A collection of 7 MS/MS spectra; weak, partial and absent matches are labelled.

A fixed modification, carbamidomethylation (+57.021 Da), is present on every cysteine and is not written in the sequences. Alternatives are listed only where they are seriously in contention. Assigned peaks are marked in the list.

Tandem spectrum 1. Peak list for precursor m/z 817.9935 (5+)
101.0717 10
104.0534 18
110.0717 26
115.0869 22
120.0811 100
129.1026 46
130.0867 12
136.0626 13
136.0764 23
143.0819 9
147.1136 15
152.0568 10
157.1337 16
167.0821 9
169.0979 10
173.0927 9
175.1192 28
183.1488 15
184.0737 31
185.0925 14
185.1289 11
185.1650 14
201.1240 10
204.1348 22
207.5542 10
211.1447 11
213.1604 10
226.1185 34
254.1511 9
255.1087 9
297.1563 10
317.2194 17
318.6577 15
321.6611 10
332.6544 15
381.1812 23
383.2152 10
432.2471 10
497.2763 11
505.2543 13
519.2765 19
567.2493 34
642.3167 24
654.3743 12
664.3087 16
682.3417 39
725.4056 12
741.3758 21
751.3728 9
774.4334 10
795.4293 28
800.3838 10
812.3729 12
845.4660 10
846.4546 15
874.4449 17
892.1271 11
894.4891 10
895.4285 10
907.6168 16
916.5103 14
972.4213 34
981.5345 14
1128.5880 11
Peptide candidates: not identified

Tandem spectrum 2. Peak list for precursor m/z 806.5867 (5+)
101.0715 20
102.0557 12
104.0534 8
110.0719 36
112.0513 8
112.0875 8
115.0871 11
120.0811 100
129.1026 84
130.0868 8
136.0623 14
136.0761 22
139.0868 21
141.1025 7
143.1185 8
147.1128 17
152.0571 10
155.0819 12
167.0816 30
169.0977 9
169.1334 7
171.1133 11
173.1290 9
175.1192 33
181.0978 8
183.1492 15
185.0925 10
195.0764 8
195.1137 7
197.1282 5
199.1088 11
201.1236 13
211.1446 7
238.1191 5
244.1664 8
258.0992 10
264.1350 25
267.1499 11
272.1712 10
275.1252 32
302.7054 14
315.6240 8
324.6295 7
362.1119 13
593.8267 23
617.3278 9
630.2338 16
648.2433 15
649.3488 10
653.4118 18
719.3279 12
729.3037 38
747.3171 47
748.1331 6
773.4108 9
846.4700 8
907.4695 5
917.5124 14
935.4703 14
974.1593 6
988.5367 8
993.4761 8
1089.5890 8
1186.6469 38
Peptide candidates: no reliable match

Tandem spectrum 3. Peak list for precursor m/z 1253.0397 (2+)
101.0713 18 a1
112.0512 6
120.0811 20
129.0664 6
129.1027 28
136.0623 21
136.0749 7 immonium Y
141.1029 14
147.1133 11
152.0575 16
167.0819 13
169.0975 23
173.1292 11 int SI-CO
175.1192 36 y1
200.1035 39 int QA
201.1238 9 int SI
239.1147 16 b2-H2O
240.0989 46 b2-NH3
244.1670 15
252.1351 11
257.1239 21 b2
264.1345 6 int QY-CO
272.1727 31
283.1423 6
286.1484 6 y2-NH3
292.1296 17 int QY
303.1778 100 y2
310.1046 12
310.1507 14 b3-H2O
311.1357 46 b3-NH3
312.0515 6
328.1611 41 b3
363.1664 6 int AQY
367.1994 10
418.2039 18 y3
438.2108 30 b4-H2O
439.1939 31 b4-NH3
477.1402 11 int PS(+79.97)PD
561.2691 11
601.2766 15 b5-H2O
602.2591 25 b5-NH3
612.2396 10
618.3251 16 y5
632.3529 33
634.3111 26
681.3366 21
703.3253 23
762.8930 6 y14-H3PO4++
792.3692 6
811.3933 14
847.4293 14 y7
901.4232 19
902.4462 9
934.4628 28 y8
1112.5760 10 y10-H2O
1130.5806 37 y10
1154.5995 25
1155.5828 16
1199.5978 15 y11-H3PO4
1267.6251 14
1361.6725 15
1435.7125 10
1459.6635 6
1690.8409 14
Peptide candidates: {"QQAQYPS(+79.97)PDIS(+79.97)PVSTQSIDQR": "99%"}

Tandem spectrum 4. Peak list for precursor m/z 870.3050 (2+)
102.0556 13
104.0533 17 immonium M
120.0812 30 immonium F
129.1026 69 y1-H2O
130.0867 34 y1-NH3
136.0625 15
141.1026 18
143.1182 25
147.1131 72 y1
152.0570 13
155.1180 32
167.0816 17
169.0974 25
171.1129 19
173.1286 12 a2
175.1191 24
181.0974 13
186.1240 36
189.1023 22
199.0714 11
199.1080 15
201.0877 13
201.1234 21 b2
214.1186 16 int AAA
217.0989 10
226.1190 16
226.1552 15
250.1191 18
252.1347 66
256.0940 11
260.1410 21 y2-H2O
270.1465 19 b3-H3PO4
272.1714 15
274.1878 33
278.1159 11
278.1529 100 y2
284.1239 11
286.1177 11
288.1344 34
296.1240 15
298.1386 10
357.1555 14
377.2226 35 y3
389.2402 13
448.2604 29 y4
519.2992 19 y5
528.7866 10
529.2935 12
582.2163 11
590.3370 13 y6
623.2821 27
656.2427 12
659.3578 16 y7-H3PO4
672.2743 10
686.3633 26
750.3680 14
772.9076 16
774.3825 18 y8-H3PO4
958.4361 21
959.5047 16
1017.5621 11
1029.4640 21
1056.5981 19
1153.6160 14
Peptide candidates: {"LSS(+79.97)FAS(+79.97)DDS(+79.97)AAAVMK": "90%", "LS(+79.97)SFAS(+79.97)DDS(+79.97)AAAVMK": "5%"}
Localization is not certain.

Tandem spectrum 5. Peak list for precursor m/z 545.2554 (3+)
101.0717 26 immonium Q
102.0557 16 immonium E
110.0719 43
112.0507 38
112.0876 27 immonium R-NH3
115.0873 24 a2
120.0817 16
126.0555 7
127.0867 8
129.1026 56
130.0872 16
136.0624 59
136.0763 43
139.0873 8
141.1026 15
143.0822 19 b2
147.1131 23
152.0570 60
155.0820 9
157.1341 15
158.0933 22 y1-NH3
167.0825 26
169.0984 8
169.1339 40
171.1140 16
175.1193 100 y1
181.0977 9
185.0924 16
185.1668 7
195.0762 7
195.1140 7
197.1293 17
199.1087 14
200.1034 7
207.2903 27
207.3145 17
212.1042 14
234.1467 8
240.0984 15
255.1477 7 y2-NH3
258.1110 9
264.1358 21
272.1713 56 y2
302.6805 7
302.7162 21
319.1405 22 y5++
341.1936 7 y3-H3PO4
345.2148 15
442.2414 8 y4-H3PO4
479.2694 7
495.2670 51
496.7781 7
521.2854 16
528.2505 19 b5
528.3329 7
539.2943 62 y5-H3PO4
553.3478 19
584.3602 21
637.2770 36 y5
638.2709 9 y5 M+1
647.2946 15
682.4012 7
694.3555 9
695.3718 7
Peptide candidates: {"AAQEQVSSPVPTS(+79.97)PR": "95%"}

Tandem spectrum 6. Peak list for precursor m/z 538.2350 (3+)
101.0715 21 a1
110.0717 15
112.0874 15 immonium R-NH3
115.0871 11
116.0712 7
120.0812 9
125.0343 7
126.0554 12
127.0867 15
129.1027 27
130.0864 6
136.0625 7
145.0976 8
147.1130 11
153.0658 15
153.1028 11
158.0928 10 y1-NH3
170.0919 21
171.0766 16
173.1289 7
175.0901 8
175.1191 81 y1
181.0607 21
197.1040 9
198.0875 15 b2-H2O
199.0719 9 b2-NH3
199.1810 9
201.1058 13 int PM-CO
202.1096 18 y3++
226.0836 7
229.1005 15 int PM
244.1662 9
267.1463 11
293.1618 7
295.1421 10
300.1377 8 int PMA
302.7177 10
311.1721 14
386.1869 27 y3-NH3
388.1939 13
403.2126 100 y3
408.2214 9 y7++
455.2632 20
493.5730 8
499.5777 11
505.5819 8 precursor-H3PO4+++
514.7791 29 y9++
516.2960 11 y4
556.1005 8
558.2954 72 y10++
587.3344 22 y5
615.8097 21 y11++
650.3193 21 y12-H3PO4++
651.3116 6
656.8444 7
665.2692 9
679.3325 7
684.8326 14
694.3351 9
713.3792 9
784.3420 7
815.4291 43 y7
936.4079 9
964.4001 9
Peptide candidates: {"QSS(+79.97)DSGRPMAIPMR": "90%", "QS(+79.97)SDSGRPMAIPMR": "10%"}
Localization is not certain.

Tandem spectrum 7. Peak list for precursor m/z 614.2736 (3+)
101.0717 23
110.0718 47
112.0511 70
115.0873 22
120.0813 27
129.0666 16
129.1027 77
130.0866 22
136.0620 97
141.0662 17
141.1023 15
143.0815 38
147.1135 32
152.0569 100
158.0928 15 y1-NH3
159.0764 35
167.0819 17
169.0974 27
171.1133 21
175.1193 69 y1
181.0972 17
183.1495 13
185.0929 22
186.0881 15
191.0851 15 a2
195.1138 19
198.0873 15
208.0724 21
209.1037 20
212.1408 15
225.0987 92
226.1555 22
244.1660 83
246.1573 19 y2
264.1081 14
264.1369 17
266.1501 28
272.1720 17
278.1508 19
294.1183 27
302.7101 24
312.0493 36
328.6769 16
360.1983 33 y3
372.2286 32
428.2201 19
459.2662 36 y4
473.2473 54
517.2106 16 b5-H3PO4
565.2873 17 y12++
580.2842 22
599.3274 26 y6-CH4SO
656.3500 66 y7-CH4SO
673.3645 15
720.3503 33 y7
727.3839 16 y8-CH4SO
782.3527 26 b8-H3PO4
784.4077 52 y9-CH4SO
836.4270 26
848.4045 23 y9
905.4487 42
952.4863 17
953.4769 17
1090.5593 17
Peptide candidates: {"SMTNT(+79.97)PPALGAGGM(+15.99)VNAR": "55%", "S(+79.97)MTNTPPALGAGGM(+15.99)VNAR": "30%", "SMT(+79.97)NTPPALGAGGM(+15.99)VNAR": "10%"}
Localization is not certain.

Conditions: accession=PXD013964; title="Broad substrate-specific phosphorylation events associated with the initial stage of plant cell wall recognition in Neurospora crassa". Sample organism: Neurospora crassa. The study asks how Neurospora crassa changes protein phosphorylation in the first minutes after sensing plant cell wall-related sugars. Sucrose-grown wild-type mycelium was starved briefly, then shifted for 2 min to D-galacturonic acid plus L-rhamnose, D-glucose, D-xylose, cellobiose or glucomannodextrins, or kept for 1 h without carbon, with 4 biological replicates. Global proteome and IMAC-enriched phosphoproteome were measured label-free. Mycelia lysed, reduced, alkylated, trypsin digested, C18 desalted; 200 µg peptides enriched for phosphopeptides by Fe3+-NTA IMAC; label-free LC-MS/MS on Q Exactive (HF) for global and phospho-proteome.